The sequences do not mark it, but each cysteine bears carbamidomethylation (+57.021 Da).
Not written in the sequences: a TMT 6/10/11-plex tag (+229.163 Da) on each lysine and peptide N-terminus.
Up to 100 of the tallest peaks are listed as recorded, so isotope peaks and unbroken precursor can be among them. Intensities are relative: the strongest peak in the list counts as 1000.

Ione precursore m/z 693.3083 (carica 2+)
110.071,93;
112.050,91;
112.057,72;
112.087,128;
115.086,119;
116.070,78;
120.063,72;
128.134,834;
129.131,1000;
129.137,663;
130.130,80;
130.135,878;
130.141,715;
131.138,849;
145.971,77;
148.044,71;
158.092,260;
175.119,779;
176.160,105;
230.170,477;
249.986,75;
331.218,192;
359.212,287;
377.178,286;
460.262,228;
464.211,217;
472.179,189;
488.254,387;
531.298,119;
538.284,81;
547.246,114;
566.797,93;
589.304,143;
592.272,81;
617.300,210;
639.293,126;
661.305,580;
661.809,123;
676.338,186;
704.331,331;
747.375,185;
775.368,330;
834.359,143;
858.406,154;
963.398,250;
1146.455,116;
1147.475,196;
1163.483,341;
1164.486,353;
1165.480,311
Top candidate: EEESAM(ox)SSDR - near certain, 99%
PTMs: oxidation on M6
Molecular formula: C50[13C]4H89N14[15N]O25S
Mass error: +3.0 ppm
Matched intensity: 79%
Organism: Homo sapiens
Measured neutral mass: 1384.602 Da
Stretches of unproven order: S8-D9
Assigned peaks:
175.119  y1
377.178  y3
464.211  y4
359.212  b1
488.254  b2
617.300  b3
704.331  b4
775.368  b5
158.092  y1-NH3
547.246  y5-CH4SO
834.359  y8-CH4SO
963.398  y9-CH4SO
858.406  b6-CH4SO
331.218  a1
460.262  a2
589.304  a3
676.338  a4
747.375  a5
661.305  parent-CH4SO(2+)
112.087  imm. R-NH3
230.170  whole tag
128.134  tag reporter
129.131  tag reporter
129.137  tag reporter
130.130  tag reporter
130.135  tag reporter
130.141  tag reporter
131.138  tag reporter
661.809  parent-CH4SO(2+) 13C

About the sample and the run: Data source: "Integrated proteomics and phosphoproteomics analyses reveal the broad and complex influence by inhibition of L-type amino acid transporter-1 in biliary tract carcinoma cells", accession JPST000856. The sample was obtained from Homo sapiens. Cleavage enzyme: trypsin. The spectra were recorded on Q Exactive.